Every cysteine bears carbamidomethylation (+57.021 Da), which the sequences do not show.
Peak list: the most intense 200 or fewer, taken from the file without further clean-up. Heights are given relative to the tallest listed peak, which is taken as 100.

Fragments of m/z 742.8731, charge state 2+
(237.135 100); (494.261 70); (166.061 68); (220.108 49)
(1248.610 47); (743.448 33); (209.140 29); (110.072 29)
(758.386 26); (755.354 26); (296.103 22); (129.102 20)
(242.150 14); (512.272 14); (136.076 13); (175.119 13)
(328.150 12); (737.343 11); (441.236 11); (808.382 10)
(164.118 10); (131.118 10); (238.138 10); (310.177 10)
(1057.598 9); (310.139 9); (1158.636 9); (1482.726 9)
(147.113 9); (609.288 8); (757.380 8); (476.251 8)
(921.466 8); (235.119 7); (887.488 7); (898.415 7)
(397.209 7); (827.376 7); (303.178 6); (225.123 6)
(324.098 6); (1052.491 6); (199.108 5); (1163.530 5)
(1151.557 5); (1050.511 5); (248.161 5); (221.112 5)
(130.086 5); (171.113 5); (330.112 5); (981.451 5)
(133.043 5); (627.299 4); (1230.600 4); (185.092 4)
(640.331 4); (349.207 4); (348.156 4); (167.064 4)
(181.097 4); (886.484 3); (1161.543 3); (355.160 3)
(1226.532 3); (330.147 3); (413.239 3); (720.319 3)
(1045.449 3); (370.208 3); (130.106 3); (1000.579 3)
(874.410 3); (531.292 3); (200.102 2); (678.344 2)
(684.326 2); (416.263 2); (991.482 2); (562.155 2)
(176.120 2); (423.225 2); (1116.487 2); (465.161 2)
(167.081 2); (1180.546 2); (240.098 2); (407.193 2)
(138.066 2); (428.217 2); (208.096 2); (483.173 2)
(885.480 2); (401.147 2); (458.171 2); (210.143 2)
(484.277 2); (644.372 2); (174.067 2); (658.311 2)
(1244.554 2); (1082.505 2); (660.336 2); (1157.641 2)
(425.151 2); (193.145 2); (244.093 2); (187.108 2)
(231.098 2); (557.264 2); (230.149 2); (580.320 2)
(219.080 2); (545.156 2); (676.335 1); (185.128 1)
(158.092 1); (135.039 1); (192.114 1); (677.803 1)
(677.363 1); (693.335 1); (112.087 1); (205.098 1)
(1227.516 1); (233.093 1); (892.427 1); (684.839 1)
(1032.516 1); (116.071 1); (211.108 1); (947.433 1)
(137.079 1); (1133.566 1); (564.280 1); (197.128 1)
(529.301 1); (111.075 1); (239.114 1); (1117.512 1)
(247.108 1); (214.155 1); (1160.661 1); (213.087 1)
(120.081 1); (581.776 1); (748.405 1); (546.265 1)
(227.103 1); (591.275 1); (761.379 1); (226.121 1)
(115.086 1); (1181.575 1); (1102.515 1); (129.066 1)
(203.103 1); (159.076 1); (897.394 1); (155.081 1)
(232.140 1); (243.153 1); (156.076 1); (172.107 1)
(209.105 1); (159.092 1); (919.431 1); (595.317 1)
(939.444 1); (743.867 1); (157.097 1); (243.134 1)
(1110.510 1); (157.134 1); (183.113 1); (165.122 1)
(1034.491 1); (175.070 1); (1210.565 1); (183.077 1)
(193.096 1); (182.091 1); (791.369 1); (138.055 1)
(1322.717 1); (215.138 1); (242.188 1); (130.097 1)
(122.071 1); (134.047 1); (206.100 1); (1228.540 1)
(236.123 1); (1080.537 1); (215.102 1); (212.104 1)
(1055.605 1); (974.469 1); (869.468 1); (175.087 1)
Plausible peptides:
- VHPTELAQDPSYK (very strong)
PTMs: none
Calculated mass: 1483.7307 Da
Mass error: +0.6 ppm
Intensity explained: 50%
Backbone bonds with an ion: 12 of 12
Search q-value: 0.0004
Precursor neutral mass: 1483.732 Da
Ions assigned:
| m/z | ion |
|---|---|
| 110.07 | Imm-H |
| 111.08 | Imm-H isotope |
| 129.10 | y1-H2O |
| 130.09 | y1-NH3 |
| 130.11 | y1-H2O isotope |
| 136.08 | Imm-Y |
| 137.08 | Imm-Y isotope |
| 147.11 | y1 |
| 157.10 | internal PS-CO |
| 157.13 | internal LA-CO |
| 167.08 | internal PS-H2O |
| 171.11 | internal PT-CO |
| 172.11 | internal AQ-CO |
| 181.10 | internal PT-H2O |
| 185.09 | internal PS |
| 185.13 | internal LA |
| 199.11 | internal PT |
| 200.10 | internal AQ |
| 203.10 | internal TE-CO |
| 209.14 | a2 |
| 210.14 | a2 isotope |
| 213.09 | internal DP |
| 215.14 | internal EL-CO |
| 225.12 | internal EL-H2O |
| 231.10 | internal TE |
| 235.12 | internal HP |
| 236.12 | internal HP isotope |
| 237.14 | b2 |
| 238.14 | b2 isotope |
| 243.13 | internal EL |
| 244.09 | internal QD |
| 310.14 | internal PTE-H2O |
| 310.18 | y2 |
| 328.15 | internal PTE |
| 330.15 | internal PSY-H2O |
| 348.16 | internal PSY |
| 397.21 | y3 |
| 428.22 | internal LAQD |
| 441.24 | internal PTEL |
| 476.25 | y4-H2O |
| 494.26 | y4 |
| 512.27 | internal PTELA |
| 546.27 | b5-H2O |
| 564.28 | b5 |
| 591.28 | y5-H2O |
| 609.29 | y5 |
| 640.33 | internal PTELAQ |
| 677.36 | b6 |
| 693.34 | y12++ |
| 720.32 | y6-NH3 |
| 737.34 | y6 |
| 748.41 | b7 |
| 808.38 | y7 |
| 921.47 | y8 |
| 991.48 | b9 |
| 1050.51 | y9 |
| 1151.56 | y10 |
| 1230.60 | y11-H2O |
| 1248.61 | y11 |

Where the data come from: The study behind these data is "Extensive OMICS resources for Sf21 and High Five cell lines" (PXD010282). Species in the dataset: Spodoptera frugiperda and Trichoplusia ni. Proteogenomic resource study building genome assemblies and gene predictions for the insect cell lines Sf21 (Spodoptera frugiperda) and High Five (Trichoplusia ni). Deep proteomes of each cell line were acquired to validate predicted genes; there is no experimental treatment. The sample: strain: Sf21; material: cells; extract: tryptic peptides, high pH reversed-phase prefractionated; method: MaxQuant Andromeda peak list, HCD FTMS. The enzyme used for digestion was trypsin. Charge deconvolution was applied to those fragments whose charge was readable.